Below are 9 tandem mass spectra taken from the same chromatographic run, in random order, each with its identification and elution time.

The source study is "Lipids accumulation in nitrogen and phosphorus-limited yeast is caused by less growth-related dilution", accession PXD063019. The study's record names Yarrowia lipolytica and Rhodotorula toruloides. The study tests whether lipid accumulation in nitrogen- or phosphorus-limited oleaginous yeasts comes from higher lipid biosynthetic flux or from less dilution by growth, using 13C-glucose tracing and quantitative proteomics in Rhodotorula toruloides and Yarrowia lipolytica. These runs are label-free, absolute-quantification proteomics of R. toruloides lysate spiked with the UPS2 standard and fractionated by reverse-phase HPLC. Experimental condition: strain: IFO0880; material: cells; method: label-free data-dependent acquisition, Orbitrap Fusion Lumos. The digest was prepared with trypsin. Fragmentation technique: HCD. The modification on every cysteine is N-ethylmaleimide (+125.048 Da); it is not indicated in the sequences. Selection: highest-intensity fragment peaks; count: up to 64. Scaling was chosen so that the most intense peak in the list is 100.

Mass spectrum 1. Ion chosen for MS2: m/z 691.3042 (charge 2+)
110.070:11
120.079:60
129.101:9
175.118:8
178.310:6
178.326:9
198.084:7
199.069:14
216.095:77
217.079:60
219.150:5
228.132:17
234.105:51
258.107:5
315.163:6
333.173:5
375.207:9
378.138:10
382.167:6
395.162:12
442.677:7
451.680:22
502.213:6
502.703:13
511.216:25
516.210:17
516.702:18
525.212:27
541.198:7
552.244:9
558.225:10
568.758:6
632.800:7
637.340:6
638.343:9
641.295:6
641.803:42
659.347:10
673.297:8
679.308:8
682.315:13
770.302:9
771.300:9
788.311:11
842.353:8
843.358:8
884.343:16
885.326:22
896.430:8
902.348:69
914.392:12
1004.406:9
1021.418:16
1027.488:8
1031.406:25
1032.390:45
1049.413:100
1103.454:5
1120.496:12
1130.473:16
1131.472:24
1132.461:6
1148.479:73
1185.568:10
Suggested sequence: QEHYTENFVQS
Chance of being right: 99%
Peaks accounted for:
* 110.070 = H immonium
* 120.079 = F immonium
* 216.095 = y2-H2O
* 217.079 = y2-NH3
* 228.132 = internal VQ
* 234.105 = y2
* 258.107 = b2
* 315.163 = y3-H2O
* 333.173 = y3
* 378.138 = b3-NH3
* 395.162 = b3
* 442.677 = b7-H2O++
* 451.680 = b7++
* 516.210 = b8-H2O++
* 516.702 = b8-NH3++
* 525.212 = b8++
* 541.198 = b4-NH3
* 558.225 = b4
* 770.302 = b6-H2O
* 788.311 = b6
* 884.343 = b7-H2O
* 885.326 = b7-NH3
* 902.348 = b7
* 1021.418 = a8
* 1031.406 = b8-H2O
* 1032.390 = b8-NH3
* 1049.413 = b8
* 1120.496 = a9
* 1130.473 = b9-H2O
* 1131.472 = b9-NH3
* 1148.479 = b9
Elution time: 36.9 minutes

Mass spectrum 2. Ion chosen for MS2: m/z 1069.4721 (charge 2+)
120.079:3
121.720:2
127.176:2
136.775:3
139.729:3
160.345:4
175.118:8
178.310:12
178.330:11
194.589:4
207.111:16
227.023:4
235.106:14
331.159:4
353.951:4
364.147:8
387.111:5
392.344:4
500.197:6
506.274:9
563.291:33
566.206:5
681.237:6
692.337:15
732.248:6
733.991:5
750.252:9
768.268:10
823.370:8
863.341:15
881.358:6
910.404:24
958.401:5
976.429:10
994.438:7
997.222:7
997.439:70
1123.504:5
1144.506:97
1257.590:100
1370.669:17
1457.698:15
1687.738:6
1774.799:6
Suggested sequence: SFESDDSILFSSMEGPAYR
Chance of being right: 99%
Peaks accounted for:
* 120.079 = F immonium
* 175.118 = y1
* 207.111 = a2
* 235.106 = b2
* 364.147 = b3
* 506.274 = y4
* 563.291 = y5
* 566.206 = b5
* 681.237 = b6
* 692.337 = y6
* 750.252 = b7-H2O
* 768.268 = b7
* 823.370 = y7
* 863.341 = b8-H2O
* 881.358 = b8
* 910.404 = y8
* 976.429 = b9-H2O
* 994.438 = b9
* 997.439 = y9
* 1123.504 = b10-H2O
* 1144.506 = y10
* 1257.590 = y11
* 1370.669 = y12
* 1457.698 = y13
* 1687.738 = y15
* 1774.799 = y16
Elution time: 80.6 minutes

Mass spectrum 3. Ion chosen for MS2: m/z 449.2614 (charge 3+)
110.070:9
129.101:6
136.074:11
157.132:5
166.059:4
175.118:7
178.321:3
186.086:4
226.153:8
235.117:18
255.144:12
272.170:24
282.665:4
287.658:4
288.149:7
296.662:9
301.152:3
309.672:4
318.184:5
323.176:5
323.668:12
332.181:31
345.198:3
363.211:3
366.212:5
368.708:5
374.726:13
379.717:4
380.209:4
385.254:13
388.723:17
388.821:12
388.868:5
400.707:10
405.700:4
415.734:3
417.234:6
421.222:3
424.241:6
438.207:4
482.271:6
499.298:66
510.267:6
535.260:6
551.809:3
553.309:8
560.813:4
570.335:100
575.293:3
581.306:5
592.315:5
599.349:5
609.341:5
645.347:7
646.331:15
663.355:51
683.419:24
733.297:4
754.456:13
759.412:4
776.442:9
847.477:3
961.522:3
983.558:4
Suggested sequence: KPHTQALANLPR
Chance of being right: 99%
Peaks accounted for:
* 110.070 = H immonium
* 175.118 = y1
* 186.086 = internal AN
* 226.153 = b2
* 235.117 = internal PH
* 255.144 = y2-NH3
* 272.170 = y2
* 287.658 = b5-H2O++
* 288.149 = b5-NH3++
* 296.662 = b5++
* 301.152 = internal TQA
* 323.176 = b6-H2O++
* 323.668 = b6-NH3++
* 332.181 = b6++
* 345.198 = b3-H2O
* 363.211 = b3
* 379.717 = b7-H2O++
* 380.209 = b7-NH3++
* 385.254 = y3
* 388.723 = b7++
* 415.734 = b8-NH3++
* 424.241 = b8++
* 438.207 = internal HTQA
* 482.271 = y4-NH3
* 499.298 = y4
* 535.260 = internal PHTQA
* 551.809 = y10-H2O++
* 553.309 = y5-NH3
* 560.813 = y10++
* 570.335 = y5
* 575.293 = b5-NH3
* 592.315 = b5
* 609.341 = y11++
* 645.347 = b6-H2O
* 646.331 = b6-NH3
* 663.355 = b6
* 683.419 = y6
* 754.456 = y7
* 759.412 = b7-NH3
* 776.442 = b7
* 847.477 = b8
* 961.522 = b9
* 983.558 = y9
Elution time: 27.1 minutes

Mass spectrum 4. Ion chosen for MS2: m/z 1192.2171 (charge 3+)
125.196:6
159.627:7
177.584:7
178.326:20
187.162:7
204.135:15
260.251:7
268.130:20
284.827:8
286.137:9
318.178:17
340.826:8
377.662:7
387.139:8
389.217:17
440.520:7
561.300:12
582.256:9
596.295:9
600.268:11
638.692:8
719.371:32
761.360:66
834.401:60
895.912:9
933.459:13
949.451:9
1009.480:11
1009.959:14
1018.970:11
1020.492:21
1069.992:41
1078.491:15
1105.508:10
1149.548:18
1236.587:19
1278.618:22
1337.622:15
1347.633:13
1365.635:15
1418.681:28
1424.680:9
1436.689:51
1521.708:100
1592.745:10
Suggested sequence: APHTLNWEELSSAPSTSSSAPSTSESVN(deam)GTTAANGK
Chance of being right: 99%
Peaks accounted for:
* 204.135 = y2
* 318.178 = y3
* 389.217 = y4
* 561.300 = y6
* 596.295 = b10++
* 719.371 = y8
* 761.360 = y16++
* 834.401 = y9
* 895.912 = b17-H2O++
* 933.459 = y10
* 949.451 = b8
* 1018.970 = b20-NH3++
* 1020.492 = y11
* 1069.992 = y23++
* 1078.491 = b9
* 1105.508 = y24++
* 1149.548 = y12
* 1236.587 = y13
* 1278.618 = b11
* 1337.622 = y14
* 1347.633 = b12-H2O
* 1365.635 = b12
* 1418.681 = b13-H2O
* 1436.689 = b13
* 1521.708 = y16
* 1592.745 = y17
Elution time: 56.8 minutes

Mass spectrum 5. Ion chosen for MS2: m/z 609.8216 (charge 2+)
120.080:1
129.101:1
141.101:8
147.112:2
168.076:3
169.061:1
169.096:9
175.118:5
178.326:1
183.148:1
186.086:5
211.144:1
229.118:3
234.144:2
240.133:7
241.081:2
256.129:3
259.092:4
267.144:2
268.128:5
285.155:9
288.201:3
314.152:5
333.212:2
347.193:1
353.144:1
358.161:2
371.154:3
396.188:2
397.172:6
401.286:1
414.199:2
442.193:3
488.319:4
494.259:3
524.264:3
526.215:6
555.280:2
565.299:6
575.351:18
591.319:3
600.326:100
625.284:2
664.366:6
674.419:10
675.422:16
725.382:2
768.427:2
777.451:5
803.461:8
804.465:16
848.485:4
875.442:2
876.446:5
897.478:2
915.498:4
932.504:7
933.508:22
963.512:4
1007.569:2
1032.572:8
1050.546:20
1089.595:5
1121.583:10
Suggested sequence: PASDALVAFAEK
Chance of being right: 99%
Peaks accounted for:
* 120.080 = F immonium
* 129.101 = y1-H2O
* 141.101 = a2
* 147.112 = y1
* 169.096 = b2
* 256.129 = b3
* 347.193 = y3
* 353.144 = b4-H2O
* 371.154 = b4
* 414.199 = a5
* 442.193 = b5
* 494.259 = y4
* 555.280 = b6
* 565.299 = y5
* 664.366 = y6
* 725.382 = b8
* 777.451 = y7
* 848.485 = y8
* 963.512 = y9
* 1050.546 = y10
* 1121.583 = y11
Elution time: 59.6 minutes

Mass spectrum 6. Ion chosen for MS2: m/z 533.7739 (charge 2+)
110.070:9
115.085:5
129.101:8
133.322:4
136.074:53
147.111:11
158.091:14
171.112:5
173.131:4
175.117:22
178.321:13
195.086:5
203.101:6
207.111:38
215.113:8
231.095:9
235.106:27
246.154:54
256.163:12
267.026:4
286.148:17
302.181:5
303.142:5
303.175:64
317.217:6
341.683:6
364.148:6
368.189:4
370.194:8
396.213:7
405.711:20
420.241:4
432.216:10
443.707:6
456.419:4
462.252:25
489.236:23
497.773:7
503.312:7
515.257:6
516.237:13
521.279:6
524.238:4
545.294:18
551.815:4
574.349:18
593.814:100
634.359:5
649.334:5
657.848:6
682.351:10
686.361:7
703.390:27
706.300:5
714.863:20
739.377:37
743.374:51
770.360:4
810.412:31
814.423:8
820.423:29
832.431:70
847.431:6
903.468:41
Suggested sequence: YAEEASVGIK
Chance of being right: 99%
Peaks accounted for:
* 129.101 = y1-H2O
* 136.074 = Y immonium
* 147.111 = y1
* 207.111 = a2
* 235.106 = b2
* 317.217 = y3
* 364.148 = b3
* 503.312 = y5
* 574.349 = y6
* 686.361 = y7-NH3
* 703.390 = y7
* 814.423 = y8-H2O
* 832.431 = y8
* 903.468 = y9
Elution time: 33.0 minutes

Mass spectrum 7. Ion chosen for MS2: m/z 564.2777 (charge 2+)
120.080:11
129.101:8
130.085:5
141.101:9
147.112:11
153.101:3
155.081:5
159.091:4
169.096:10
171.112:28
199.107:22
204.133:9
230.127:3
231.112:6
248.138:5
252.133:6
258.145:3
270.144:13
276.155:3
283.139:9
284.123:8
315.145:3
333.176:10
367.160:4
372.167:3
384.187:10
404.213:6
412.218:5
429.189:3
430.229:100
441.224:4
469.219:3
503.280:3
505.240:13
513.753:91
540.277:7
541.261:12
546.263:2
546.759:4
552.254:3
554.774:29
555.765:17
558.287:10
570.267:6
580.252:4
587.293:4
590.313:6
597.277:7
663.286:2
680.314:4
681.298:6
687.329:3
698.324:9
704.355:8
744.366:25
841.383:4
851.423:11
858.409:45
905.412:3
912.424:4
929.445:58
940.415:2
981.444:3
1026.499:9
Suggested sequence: TPANWQPGEK
Chance of being right: 99%
Peaks accounted for:
* 129.101 = y1-H2O
* 130.085 = y1-NH3
* 141.101 = internal PA-CO
* 147.112 = y1
* 155.081 = internal PG
* 159.091 = W immonium
* 169.096 = internal PA
* 171.112 = a2
* 199.107 = b2
* 252.133 = b3-H2O
* 258.145 = y2-H2O
* 270.144 = b3
* 276.155 = y2
* 283.139 = internal PAN
* 284.123 = internal PGE
* 315.145 = internal WQ
* 333.176 = y3
* 367.160 = b4-NH3
* 372.167 = internal ANW
* 384.187 = b4
* 412.218 = y4-H2O
* 429.189 = internal NWQ
* 430.229 = y4
* 469.219 = internal PANW
* 505.240 = y9-NH3++
* 513.753 = y9++
* 540.277 = y5-H2O
* 541.261 = y5-NH3
* 552.254 = b5-H2O
* 555.765 = precursor-NH3++
* 558.287 = y5
* 570.267 = b5
* 597.277 = internal PANWQ
* 680.314 = b6-H2O
* 681.298 = b6-NH3
* 698.324 = b6
* 744.366 = y6
* 841.383 = y7-NH3
* 858.409 = y7
* 912.424 = y8-NH3
* 929.445 = y8
* 981.444 = b9
* 1026.499 = y9
Elution time: 43.4 minutes

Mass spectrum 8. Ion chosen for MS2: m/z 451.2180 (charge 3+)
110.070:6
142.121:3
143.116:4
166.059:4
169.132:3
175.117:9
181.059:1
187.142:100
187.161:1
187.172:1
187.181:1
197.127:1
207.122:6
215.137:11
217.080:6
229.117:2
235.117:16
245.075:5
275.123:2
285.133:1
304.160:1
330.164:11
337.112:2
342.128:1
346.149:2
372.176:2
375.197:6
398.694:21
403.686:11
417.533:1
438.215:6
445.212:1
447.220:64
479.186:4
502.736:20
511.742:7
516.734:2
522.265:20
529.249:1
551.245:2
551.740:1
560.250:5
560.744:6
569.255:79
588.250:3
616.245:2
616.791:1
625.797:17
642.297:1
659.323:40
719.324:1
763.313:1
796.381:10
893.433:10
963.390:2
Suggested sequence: TLDEPHHFAER
Chance of being right: 99%
Peaks accounted for:
* 110.070 = H immonium
* 175.117 = y1
* 187.142 = a2
* 197.127 = b2-H2O
* 207.122 = internal PH-CO
* 215.137 = b2
* 217.080 = internal DE-CO
* 229.117 = internal LD
* 235.117 = internal PH
* 245.075 = internal DE
* 275.123 = internal HH
* 285.133 = internal HF
* 304.160 = y2
* 330.164 = b3
* 342.128 = internal DEP
* 372.176 = internal PHH
* 375.197 = y3
* 398.694 = y6++
* 417.533 = y10+++
* 438.215 = y7-H2O++
* 445.212 = precursor-H2O+++
* 447.220 = y7++
* 479.186 = internal DEPH
* 502.736 = y8-H2O++
* 511.742 = y8++
* 522.265 = y4
* 560.250 = y9-H2O++
* 560.744 = y9-NH3++
* 569.255 = y9++
* 616.791 = y10-H2O++
* 625.797 = y10++
* 642.297 = y5-NH3
* 659.323 = y5
* 719.324 = internal PHHFAE
* 796.381 = y6
* 893.433 = y7
Elution time: 23.2 minutes

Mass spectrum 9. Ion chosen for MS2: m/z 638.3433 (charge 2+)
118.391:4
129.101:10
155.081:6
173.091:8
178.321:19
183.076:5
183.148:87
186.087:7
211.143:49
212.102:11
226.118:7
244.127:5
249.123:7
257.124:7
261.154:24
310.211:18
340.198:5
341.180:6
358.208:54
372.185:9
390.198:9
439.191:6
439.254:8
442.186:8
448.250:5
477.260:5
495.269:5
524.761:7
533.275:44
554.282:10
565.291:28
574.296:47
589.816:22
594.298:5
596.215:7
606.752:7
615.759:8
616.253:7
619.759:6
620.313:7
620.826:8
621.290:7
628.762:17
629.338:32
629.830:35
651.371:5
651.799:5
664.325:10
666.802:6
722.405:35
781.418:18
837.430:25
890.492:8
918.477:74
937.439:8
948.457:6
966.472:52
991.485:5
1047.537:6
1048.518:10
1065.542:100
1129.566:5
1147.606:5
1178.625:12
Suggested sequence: PIVEDARHPNK
Chance of being right: 99%
Peaks accounted for:
* 129.101 = y1-H2O
* 183.148 = a2
* 211.143 = b2
* 212.102 = internal PN
* 244.127 = y2-NH3
* 261.154 = y2
* 310.211 = b3
* 340.198 = y3-H2O
* 341.180 = y3-NH3
* 358.208 = y3
* 439.254 = b4
* 495.269 = y4
* 524.761 = y9-NH3++
* 533.275 = y9++
* 554.282 = b5
* 565.291 = b10++
* 589.816 = y10++
* 629.338 = precursor-H2O++
* 629.830 = precursor-NH3++
* 651.371 = y5
* 722.405 = y6
* 781.418 = b7
* 837.430 = y7
* 918.477 = b8
* 948.457 = y8-H2O
* 966.472 = y8
* 1047.537 = y9-H2O
* 1048.518 = y9-NH3
* 1065.542 = y9
* 1129.566 = b10
* 1178.625 = y10
Elution time: 35.2 minutes